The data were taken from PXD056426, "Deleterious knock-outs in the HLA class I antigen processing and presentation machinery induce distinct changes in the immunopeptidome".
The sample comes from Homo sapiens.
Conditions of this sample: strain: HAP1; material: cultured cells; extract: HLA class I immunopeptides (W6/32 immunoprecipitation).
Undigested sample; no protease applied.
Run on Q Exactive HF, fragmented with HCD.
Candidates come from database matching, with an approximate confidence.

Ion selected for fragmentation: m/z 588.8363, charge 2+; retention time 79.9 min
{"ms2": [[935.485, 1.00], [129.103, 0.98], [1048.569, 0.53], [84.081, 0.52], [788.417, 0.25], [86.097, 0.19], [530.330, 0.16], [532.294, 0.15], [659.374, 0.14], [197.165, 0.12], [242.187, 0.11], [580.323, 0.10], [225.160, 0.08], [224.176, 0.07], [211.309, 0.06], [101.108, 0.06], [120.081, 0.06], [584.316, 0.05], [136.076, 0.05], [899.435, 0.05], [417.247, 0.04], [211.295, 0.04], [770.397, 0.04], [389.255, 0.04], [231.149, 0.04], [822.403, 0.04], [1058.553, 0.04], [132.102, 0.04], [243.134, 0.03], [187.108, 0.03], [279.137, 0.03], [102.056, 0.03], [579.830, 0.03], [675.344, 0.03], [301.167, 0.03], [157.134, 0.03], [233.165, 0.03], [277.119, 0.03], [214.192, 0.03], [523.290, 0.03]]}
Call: KLFEEIREI (confidence 99%)
Modifications: none; Chemical formula: C54H89N13O16; Calculated monoisotopic mass: 1175.6550 Da; Error: +2.6 ppm; Protein match: T-complex protein 11-like protein 2 (TCP11L2, Q8N4U5); Position in protein: 131-139; Neutral mass: 1175.658 Da
Marked peaks: {"imm K-NH3": 84.081, "imm L/I": 86.097, "a1": 101.108, "imm E": 102.056, "imm F": 120.081, "y1": 132.102, "a2": 214.192, "b2-H2O": 224.176, "b2-NH3": 225.160, "b2": 242.187, "y2-H2O": 243.134, "int(FE)": 277.119, "b3": 389.255, "y3": 417.247, "b8 2+": 523.290, "y4": 530.330, "precursor-H2O 2+": 579.830, "precursor-NH3 2+": 580.323, "y5": 659.374, "y6": 788.417, "y7": 935.485, "y8": 1048.569}